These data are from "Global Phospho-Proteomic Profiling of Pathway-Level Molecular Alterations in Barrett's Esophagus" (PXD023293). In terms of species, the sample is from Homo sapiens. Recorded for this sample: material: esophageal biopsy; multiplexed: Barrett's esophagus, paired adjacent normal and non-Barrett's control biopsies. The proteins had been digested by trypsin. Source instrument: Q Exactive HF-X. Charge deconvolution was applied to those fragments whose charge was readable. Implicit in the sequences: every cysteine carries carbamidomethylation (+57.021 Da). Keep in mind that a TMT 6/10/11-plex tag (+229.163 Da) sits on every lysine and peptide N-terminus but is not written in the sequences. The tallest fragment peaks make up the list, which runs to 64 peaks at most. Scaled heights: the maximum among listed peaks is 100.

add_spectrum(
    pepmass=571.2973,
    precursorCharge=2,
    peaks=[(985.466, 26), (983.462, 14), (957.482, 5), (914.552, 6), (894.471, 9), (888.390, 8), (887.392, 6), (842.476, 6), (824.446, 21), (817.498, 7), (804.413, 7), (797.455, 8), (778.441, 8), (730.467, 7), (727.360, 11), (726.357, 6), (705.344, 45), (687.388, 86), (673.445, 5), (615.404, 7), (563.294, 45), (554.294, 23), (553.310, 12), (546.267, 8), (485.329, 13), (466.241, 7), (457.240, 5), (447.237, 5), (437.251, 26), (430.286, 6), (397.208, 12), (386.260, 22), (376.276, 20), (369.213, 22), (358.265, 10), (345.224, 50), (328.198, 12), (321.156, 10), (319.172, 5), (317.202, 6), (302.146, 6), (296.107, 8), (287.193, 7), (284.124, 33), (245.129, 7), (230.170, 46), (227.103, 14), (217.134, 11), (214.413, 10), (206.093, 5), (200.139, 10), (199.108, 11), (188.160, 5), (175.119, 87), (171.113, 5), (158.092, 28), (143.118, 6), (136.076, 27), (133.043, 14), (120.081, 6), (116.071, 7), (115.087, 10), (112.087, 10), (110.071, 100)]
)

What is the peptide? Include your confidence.
SLCDVYR
Est. probability: 0.90

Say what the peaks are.
immonium R-17 112.087; immonium C(cam) 133.043; immonium Y 136.076; y1-17 158.092; y1 175.119; tag ion 230.170; b1 317.202; y2-17 321.156; b2 430.286; y3 437.251; b4 705.344; b5 804.413

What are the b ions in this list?
b1, b2, b4 and b5.

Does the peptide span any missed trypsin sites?
It has none.